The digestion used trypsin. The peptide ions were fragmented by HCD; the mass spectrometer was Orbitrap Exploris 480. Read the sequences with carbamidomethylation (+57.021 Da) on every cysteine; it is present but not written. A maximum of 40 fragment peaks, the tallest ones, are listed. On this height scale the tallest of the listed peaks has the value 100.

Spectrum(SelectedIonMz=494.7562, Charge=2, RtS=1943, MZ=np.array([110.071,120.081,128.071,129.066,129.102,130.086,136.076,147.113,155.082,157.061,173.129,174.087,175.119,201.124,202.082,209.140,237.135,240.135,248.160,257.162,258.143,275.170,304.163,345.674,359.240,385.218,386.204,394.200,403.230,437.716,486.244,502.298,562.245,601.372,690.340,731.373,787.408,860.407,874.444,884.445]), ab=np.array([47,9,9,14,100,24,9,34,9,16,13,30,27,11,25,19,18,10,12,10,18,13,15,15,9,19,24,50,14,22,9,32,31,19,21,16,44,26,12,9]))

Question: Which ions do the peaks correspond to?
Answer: y1 147.113; y2 275.170; y3 403.230; y4 502.298; y5 601.372; b2 202.082; y1-H2O 129.102; y1-NH3 130.086; y2-H2O 257.162; y2-NH3 258.143; y3-NH3 386.204; y7-H2O^2+ 385.218; a2 174.087; precursor-NH3^2+ 486.244

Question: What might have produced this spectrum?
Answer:
1. NSGEVVQQK [high, 90%]
2. KEQEDLAR [very low, 5%]